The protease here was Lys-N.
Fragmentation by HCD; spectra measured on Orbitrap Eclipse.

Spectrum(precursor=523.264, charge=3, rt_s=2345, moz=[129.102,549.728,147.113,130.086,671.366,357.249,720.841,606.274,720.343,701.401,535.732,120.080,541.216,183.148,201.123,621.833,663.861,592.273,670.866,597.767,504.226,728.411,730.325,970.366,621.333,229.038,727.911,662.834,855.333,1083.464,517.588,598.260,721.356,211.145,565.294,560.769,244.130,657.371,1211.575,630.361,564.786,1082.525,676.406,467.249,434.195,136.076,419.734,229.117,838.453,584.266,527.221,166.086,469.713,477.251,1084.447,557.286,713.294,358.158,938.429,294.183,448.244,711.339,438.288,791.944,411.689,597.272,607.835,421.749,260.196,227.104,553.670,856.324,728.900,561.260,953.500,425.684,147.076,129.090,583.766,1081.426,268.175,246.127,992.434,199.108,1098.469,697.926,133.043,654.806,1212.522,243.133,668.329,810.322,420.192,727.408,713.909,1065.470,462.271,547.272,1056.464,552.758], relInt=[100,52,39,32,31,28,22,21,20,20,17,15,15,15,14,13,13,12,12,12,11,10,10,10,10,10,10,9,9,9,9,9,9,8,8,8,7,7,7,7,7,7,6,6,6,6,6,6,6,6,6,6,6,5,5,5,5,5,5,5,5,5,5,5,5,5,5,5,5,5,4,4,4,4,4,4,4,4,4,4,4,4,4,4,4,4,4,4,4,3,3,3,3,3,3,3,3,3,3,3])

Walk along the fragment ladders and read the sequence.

Precursor (3+) at m/z 523.264: neutral mass 1566.770 Da.

Start at 19.018 (water plus a proton) and follow the y series from the C-terminus:
y1 147.113: +128.095 = K
y2 260.196: +113.083 = L/I
y3 357.249: +97.053 = P
y5 630.361: +273.112 = a gap that fits C(+57.02) + L/I, or S + W (order open)
y6 701.401: +71.040 = A
y7 838.453: +137.052 = H
y8 953.500: +115.047 = D
y9 1082.525: +129.025 = E
y10 1211.575: +129.050 = E
MH+ exceeds the last y ion by 356.20, corresponding to an unread stretch

The b series goes from the N-terminus, and its starting value is a proton (1.007):
b2 244.130: +243.123 = a gap that fits D + K, or R + S (order open)
b ion 730.325: +486.195 = an unread stretch
b ion 938.429: +208.104 = a gap that fits A + H (order open)
b ion 1098.469: +160.040 = C(+57.02)

Joining the ladders at b 244.130 and y 1211.575: 113.08 = L/I
Joining the ladders at b 1098.469 and y 357.249: 113.07 = L/I

That gives <gap 243.123>LEEDHAC(cam)LPLK; these steps do not settle the rest. Mass does not tell L from I, so L stands for either.

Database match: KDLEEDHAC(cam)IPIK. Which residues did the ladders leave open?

KD accounts for the 243.123 gap (calc. 243.122).
The whole peptide comes to 1566.771 Da, against 1566.770 measured.

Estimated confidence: 99%
Peak assignments: 147.113 [y1]; 260.196 [y2]; 357.249 [y3]; 630.361 [y5]; 701.401 [y6]; 838.453 [y7]; 419.734 [y7++]; 953.500 [y8]; 477.251 [y8++]; 1082.525 [y9]; 1211.575 [y10]; 662.834 [y11++]; 720.343 [y12++]; 244.130 [b2]; 730.325 [b6]; 434.195 [b7++]; 938.429 [b8]; 469.713 [b8++]; 1098.469 [b9]; 549.728 [b9++]; 606.274 [b10++]; 654.806 [b11++]; 711.339 [b12++]; 129.102 [y1-H2O]; 130.086 [y1-NH3]; 227.104 [b2-NH3]; 713.294 [b6-NH3]; 425.684 [b7-NH3++]; 1081.426 [b9-NH3]; 541.216 [b9-NH3++]; 597.272 [b10-H2O++]; 597.767 [b10-NH3++]; 517.588 [precursor-NH3+++]; 358.158 [int(DLE)]; 133.043 [immonium C(cam)]; 720.841 [y12++ 13C]